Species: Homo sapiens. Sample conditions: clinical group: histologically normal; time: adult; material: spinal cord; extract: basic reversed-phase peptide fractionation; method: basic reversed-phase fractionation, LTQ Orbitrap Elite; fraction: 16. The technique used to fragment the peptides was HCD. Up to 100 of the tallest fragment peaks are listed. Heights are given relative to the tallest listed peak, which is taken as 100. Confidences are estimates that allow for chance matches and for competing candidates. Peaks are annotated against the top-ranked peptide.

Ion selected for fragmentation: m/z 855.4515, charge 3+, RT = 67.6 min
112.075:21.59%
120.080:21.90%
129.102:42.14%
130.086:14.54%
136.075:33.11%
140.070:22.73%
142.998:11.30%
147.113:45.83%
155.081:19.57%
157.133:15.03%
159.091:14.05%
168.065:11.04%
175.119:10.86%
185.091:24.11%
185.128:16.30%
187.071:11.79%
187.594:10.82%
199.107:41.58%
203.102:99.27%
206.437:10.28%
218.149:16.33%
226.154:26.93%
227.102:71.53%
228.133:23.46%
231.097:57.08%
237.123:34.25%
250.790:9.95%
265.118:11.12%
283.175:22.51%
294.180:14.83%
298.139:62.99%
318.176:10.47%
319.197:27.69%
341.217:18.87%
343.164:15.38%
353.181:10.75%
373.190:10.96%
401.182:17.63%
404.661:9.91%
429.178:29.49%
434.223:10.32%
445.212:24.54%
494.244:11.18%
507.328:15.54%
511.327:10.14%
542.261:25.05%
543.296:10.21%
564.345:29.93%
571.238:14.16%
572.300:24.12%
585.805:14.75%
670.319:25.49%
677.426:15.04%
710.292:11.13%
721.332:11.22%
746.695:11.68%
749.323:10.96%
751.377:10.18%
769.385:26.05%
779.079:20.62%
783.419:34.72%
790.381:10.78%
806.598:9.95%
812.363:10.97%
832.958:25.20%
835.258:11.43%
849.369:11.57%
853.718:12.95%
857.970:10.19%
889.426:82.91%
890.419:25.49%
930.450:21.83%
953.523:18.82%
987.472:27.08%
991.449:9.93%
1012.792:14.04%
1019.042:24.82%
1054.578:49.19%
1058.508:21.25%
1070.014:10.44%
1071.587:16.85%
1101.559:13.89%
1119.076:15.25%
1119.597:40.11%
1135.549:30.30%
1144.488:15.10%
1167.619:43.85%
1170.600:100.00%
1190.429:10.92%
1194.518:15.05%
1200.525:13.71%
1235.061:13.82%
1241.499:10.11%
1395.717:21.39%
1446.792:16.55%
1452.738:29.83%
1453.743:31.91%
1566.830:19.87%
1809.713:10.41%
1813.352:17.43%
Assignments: y1 at 147.113, y2 at 218.149, y3 at 319.197, y4 at 434.223, y7 at 721.332, y9 at 889.426, y9^2 at 445.212, y12 at 1170.600, y12^2 at 585.805, y16^2 at 783.419, y17^2 at 832.958, y19^2 at 953.523, y20^2 at 1019.042, y21^2 at 1054.578, y22^2 at 1119.076, y23^2 at 1167.619, b2 at 231.097, y1-H2O at 129.102, y1-NH3 at 130.086, a2 at 203.102, int. GPK at 283.175, int. PEA at 298.139, int. LQV at 341.217, int. MLQ at 373.190, int. PEAM at 429.178, int. PKPAL at 507.328, int. PEAML at 542.261, int. PAGTED at 571.238, int. PEAMLQ at 670.319
Ranked matches:
1. TEPEAMLQVLGPKPALPAGTEDTAK (prob. 99%)
Modified residues: none; Formula: C112H186N28O38S; Monoisotopic mass: 2563.3204 Da; Mass error: +4.8 ppm; Intensity explained: 43%; Taxon: Homo sapiens; Observed mass: 2563.333 Da